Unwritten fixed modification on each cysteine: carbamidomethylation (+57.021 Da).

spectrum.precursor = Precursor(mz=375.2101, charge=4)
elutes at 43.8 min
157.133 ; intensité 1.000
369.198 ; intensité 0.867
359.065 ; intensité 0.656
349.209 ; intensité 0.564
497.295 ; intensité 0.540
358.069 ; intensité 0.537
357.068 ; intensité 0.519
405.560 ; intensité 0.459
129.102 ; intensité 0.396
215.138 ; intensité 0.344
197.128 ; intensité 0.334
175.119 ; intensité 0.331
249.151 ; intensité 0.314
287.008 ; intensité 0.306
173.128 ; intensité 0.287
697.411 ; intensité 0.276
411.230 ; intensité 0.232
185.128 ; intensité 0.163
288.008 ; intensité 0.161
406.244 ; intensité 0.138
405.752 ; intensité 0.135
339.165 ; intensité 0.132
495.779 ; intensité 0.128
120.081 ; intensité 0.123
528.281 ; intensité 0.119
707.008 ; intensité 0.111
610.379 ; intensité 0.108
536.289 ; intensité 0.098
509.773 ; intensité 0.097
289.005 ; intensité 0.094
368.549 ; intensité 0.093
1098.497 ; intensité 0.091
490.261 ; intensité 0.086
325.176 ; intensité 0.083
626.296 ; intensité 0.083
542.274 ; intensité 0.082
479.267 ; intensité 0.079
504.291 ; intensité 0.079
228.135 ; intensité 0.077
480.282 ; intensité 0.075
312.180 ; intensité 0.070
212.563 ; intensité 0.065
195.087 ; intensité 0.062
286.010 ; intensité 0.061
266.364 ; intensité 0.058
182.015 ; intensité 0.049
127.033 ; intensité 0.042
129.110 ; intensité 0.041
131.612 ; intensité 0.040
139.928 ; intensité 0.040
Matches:
#1 ALELNM(ox)LSLKGHR | 99%
Theoretical neutral mass: 1496.8133 Da; Error: -1.4 ppm; Bond coverage: 10 of 12; Organism: Homo sapiens; Measured neutral mass: 1496.811 Da; Order not shown by the fragments: A1-L2, E3-L4
Fragment assignments:
157.133,a2
369.198,y3
349.209,y6 2+
497.295,y4
175.119,y1
249.151,y4 2+
697.411,y6
185.128,b2
405.752,y7 2+
610.379,y5
536.289,y9 2+
479.267,y8 2+
504.291,y9-CH4SO 2+
228.135,internal-LN
312.180,y2
195.087,internal-GH

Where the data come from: Source organism: Homo sapiens. Digestion enzyme: trypsin. Ions fragmented via HCD.